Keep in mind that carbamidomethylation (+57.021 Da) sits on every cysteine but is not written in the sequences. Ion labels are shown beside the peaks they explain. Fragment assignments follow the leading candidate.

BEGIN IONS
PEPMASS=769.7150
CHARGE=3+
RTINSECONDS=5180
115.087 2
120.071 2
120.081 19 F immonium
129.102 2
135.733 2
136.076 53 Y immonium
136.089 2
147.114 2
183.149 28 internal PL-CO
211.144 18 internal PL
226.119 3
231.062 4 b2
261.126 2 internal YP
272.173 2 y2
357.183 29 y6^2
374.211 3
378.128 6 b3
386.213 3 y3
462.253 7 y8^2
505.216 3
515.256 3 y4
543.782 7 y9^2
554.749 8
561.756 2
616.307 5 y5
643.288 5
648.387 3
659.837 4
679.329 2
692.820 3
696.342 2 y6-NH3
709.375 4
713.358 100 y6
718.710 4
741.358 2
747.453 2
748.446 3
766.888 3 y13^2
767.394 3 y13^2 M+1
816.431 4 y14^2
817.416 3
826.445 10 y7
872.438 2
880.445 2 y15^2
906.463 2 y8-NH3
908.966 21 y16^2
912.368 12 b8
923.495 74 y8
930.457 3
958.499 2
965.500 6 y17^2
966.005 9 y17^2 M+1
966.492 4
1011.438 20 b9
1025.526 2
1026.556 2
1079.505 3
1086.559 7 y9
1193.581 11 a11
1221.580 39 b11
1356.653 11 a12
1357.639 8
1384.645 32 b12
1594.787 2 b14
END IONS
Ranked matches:
1) DDFLGQVDVPLYPLPTENPR with a sodium ion in place of a proton (+21.982 Da) (unlocalised)	0.90
Protein match: E3 ubiquitin-protein ligase NEDD4 (Nedd4, P46935); Position in protein: 159-178; Species: Mus musculus

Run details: The sample was prepared from Mus musculus. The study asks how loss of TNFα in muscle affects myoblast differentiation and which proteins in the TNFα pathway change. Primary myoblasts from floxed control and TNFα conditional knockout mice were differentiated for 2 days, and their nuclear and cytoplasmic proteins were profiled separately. Conditions of this sample: material: primary myoblasts; genotype: floxed control (Tnf flox); time: 2 days differentiation; extract: cytoplasmic protein fraction. The digestion used trypsin. These are HCD spectra acquired on Orbitrap Exploris 480.